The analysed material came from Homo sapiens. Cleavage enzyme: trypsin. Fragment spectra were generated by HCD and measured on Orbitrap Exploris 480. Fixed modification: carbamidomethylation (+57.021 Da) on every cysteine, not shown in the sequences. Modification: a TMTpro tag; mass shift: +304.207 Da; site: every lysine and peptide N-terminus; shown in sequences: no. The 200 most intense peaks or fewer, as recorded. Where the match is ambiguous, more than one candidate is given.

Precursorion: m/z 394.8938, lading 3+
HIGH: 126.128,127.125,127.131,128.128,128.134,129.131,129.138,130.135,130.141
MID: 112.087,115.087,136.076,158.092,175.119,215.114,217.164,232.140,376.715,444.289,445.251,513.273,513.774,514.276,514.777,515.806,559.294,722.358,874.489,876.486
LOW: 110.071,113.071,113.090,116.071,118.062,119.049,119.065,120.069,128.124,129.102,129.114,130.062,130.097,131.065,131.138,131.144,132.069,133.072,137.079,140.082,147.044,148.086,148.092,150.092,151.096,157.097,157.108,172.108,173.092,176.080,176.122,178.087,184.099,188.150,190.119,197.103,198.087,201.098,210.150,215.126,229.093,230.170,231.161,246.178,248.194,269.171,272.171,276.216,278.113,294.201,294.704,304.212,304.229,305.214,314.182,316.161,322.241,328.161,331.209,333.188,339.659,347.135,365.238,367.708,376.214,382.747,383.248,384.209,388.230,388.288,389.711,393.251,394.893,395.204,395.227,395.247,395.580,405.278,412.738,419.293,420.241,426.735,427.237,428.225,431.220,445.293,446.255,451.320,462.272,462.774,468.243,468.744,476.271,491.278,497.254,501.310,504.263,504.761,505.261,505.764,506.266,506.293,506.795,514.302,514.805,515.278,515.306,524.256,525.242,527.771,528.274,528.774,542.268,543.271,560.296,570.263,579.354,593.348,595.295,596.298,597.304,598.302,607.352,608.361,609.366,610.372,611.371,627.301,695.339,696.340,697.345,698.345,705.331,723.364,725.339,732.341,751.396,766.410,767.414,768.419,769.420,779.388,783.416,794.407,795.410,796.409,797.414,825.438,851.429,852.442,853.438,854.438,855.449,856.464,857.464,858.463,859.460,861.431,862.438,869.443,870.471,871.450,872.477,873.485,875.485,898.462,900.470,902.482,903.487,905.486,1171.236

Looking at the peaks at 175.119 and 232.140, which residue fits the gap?
Observed difference: 57.021. Matching residue: glycine (G). Residue mass: 57.021.

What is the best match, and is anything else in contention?
RYNGGVGR
Confidence in the match: secure

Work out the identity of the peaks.
tag reporter 126.13 | tag reporter 128.13 | tag reporter 130.14 | tag reporter 128.13 | tag reporter 127.13 | tag reporter 129.14 | tag reporter 130.14 | tag reporter 127.13 | tag reporter 129.13 | Y immonium 136.08 | y7 722.36 | y1 175.12 | y2 232.14 | y1-NH3 158.09 | R-NH3 immonium 112.09 | y6 559.29 | y5 445.25 | y2-NH3 215.11 | tag ion 305.21 | prec+++ 394.89 | y6-NH3 542.27 | b5++ 426.74 | y7 iso1 723.36 | y4 388.23 | b1++ 231.16 | prec+++ iso1 395.23 | y3 331.21 | y1-H2O 157.11 | y7-NH3 705.33 | y6 iso1 560.30 | b2-NH3 607.35 | tag reporter 131.14 | y5 iso1 446.26 | Y immonium iso1 137.08 | b5++ iso1 427.24 | y5-NH3 428.23 | int. NGG 229.09 | tag reporter 131.14 | R-NH3 immonium iso1 113.09 | y1 iso1 176.12 | b6++ 476.27 | int. NGGV 328.16 | y6-NH3 iso1 543.27 | b4-NH3++ 389.71 | tag reporter 128.12 | R immonium 129.11 | y3-NH3 314.18